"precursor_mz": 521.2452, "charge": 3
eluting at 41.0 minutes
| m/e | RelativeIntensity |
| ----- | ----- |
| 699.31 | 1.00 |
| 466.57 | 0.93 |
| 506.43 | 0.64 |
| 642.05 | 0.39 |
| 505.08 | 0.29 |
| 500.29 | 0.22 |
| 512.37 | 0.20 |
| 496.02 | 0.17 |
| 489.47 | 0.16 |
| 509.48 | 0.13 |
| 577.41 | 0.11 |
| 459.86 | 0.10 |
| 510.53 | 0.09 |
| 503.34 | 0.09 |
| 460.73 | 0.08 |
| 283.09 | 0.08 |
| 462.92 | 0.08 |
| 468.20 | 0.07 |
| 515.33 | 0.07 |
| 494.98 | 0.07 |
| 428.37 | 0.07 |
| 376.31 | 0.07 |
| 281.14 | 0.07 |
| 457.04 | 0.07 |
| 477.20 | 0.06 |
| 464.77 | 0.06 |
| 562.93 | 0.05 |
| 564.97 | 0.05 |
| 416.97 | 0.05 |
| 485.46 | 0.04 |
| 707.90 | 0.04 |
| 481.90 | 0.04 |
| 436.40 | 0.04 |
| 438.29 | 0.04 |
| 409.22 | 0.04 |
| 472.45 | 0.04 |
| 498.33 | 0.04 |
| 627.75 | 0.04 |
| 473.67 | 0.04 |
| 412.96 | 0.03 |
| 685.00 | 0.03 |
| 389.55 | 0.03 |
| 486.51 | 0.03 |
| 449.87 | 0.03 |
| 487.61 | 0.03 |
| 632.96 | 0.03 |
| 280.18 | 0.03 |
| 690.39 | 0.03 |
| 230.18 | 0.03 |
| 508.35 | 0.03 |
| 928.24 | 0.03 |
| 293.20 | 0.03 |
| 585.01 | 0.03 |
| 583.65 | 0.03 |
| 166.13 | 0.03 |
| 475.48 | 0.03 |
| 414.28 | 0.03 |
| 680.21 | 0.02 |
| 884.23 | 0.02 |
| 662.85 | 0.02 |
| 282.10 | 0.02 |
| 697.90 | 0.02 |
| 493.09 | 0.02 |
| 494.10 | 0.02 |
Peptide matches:
1) (tmt)-AHFMHHYENF	probable
PTMs: a TMT 6/10/11-plex tag on the N-terminus; Molecular formula: C70[13C]4H97N18[15N]O17S; Calculated mass: 1560.7135 Da; Backbone bonds with an ion: 6 of 9; Protein match: Dual oxidase 2 (DUOX2, Q9NRD8); Position in protein: 1539-1548; Protein's organism: Homo sapiens; Observed mass: 1560.714 Da; Residues whose order the peaks leave open: A1-H2, M4-H6
Matched peaks: y1 at 166.13, y2 at 280.18, y3 at 409.22, y7++ at 489.47, y8++ at 562.93, b2 at 438.29, b6++ at 496.02, b7++ at 577.41, b8++ at 642.05, b9++ at 699.31, b9+++ at 466.57

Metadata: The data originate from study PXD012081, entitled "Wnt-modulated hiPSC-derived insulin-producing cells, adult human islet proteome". The sample under study is from Homo sapiens. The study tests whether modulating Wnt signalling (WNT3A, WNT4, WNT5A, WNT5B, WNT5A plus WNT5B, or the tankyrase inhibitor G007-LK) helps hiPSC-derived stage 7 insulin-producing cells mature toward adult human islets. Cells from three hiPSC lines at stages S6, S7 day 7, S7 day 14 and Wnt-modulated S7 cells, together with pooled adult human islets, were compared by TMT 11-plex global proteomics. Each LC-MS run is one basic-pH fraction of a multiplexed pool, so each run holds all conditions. The sample: run type: fraction series; material: hiPSC-derived pancreatic endocrine cells and adult pancreatic islets (mixed in TMT pool); extract: basic pH reversed-phase peptide fraction. Cleaved with trypsin. Instrument = Orbitrap Fusion; fragmentation = CID. Fragment m/z values are accurate only to about 0.5.